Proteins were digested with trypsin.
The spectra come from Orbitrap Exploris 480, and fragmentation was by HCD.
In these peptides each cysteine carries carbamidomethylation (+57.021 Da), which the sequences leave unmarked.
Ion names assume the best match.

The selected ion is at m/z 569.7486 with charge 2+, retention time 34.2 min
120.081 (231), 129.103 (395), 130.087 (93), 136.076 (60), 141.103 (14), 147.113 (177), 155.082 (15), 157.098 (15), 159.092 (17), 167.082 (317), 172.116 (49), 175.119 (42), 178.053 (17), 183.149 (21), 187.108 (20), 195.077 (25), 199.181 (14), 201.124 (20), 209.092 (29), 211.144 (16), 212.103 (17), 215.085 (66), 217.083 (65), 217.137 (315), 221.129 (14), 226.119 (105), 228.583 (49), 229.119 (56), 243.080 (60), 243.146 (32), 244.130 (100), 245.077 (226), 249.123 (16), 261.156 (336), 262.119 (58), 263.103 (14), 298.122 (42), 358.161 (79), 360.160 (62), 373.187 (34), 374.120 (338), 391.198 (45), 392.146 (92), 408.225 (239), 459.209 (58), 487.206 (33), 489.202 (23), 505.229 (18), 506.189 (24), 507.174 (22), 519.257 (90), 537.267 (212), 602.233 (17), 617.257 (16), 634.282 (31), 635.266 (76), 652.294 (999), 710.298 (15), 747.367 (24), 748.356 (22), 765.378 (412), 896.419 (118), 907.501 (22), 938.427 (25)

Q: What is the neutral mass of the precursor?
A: 1137.483 Da, i.e. (m/z − 1.00728) × 2.

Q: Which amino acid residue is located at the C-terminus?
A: Lysine [K].

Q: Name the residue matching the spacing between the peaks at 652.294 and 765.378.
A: The residue matching the gap of 113.084 is leucine or isoleucine (L/I), residue mass 113.084.

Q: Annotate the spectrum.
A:
- y1+, 147.113
- y2+, 261.156
- y3+, 408.225
- y4+, 537.267
- y5+, 652.294
- y6+, 765.378
- y7+, 896.419
- b2+, 243.080
- b3+, 374.120
- b4+, 487.206
- b5+, 602.233
- y1-H2O+, 129.103
- y1-NH3+, 130.087
- y2-H2O+, 243.146
- y2-NH3+, 244.130
- y3-NH3+, 391.198
- y4-H2O+, 519.257
- y5-H2O+, 634.282
- y5-NH3+, 635.266
- y6-H2O+, 747.367
- y6-NH3+, 748.356
- y8-H2O++, 505.229
- a2+, 215.085
- a4+, 459.209
- int(ID-CO), 201.124
- int(DE-CO), 217.083
- int(ID), 229.119
- int(DE), 245.077
- int(FN), 262.119
- int(IDE), 358.161
- int(MID), 360.160
- int(DEF), 392.146
- int(MIDE), 489.202
- int(DEFN), 506.189
- imm F, 120.081

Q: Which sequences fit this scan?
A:
- [-17.0265]-QMMIDEFNK, secure

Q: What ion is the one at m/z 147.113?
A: The m/z 147.113 peak is y1+, meaning the last residue (K), charge 1+.

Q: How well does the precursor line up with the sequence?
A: The calculated m/z comes out at 569.7490, for an error of -0.7 ppm.

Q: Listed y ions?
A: y1, y2, y3, y4, y5, y6 and y7.